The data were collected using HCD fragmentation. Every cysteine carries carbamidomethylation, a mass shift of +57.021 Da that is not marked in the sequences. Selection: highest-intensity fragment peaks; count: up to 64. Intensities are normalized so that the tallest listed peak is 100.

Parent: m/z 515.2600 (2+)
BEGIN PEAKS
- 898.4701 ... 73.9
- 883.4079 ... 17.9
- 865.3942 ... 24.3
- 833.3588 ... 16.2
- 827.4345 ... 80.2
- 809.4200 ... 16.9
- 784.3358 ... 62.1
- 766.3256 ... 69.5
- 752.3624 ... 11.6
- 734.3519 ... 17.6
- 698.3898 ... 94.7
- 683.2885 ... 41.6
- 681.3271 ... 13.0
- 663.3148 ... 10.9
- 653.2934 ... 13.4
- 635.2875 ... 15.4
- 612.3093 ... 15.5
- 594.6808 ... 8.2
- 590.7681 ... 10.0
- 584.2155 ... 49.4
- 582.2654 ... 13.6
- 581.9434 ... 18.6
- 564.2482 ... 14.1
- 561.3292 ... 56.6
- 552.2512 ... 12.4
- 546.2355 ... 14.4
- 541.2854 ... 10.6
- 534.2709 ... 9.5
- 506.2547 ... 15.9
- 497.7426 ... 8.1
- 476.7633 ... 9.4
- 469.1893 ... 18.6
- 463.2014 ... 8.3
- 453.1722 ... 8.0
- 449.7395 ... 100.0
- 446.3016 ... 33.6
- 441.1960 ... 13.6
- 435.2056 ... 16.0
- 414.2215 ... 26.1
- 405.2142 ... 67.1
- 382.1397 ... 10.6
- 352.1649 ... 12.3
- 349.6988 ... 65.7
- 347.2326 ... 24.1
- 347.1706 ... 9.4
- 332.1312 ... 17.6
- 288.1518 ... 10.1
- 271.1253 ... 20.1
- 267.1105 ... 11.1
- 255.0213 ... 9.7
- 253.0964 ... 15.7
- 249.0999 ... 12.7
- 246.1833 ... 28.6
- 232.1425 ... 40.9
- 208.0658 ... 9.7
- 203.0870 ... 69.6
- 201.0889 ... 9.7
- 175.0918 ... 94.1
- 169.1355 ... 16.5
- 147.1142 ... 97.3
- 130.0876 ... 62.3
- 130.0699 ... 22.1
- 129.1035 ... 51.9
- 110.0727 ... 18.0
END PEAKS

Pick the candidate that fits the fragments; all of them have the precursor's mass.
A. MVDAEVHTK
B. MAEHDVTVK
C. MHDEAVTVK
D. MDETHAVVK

Select B (MAEHDVTVK). Ion matches (b and y): 4 for A, 18 for B, 10 for C and 6 for D.

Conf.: 0.99
Fragment assignments:
- 449.7395: y8++
- 147.1142: y1
- 698.3898: y6
- 175.0918: a2
- 827.4345: y7
- 898.4701: y8
- 203.0870: b2
- 766.3256: b7-H2O
- 405.2142: y7-H2O++
- 349.6988: y6++
- 130.0876: y1-NH3
- 784.3358: b7
- 561.3292: y5
- 129.1035: y1-H2O
- 584.2155: b5
- 683.2885: b6
- 446.3016: y4
- 246.1833: y2
- 414.2215: y7++
- 865.3942: b8-H2O
- 347.2326: y3
- 469.1893: b4
- 110.0727: immonium H
- 883.4079: b8
- 332.1312: b3
- 809.4200: y7-H2O
- 506.2547: precursor-H2O++
- 253.0964: int HD
- 441.1960: a4
- 249.0999: int EH-H2O
- 352.1649: int HDV
- 267.1105: int EH
- 382.1397: int EHD
- 201.0889: int AE